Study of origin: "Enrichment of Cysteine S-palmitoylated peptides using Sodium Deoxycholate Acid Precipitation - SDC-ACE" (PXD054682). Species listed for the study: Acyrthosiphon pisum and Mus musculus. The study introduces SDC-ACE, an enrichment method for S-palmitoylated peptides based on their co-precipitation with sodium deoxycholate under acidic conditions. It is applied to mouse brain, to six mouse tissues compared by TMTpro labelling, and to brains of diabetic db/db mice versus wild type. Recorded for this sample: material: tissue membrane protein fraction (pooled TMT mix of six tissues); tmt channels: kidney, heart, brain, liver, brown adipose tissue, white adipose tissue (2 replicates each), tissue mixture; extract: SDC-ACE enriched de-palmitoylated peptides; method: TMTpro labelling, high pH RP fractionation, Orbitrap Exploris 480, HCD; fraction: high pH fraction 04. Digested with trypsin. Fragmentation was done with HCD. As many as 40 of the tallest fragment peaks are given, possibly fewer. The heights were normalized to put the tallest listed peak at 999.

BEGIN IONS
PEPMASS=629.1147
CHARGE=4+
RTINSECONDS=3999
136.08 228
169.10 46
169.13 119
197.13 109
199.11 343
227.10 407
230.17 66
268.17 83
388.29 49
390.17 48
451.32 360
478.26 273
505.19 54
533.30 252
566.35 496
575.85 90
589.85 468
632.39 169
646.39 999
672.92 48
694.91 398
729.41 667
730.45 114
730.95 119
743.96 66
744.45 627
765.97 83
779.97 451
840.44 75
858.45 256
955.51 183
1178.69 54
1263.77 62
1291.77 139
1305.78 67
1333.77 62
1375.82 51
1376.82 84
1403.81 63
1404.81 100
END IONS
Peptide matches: {"K[TMTpro]FAREEIIPVAPEYDK[TMTpro]": "55%", "[TMTpro]-KFAREEIIPVAPEYDK[TMTpro]": "40%"}
Same sequence; the site is what is uncertain.
Protein: Medium-chain specific acyl-CoA dehydrogenase, mitochondrial (Acadm, P45952)
Location: 54-69
Protein's organism: Mus musculus
Explained peaks (top candidate): b8 2+ (646.39); y3 (729.41); b10 2+ (744.45); y2 (566.35); b7 2+ (589.85); b11 2+ (779.97); PE internal (227.10); b9 2+ (694.91); y1 (451.32); PE-CO internal (199.11); y5 2+ (478.26); y4 (858.45); b6 2+ (533.30); immonium Y (136.08); y5 (955.51); b8 (1291.77); PV-CO internal (169.13); PV internal (197.13); PVA internal (268.17); y4-H2O (840.44); a8 (1263.77); b7 (1178.69); PEYD internal (505.19); PEY internal (390.17); AP internal (169.10)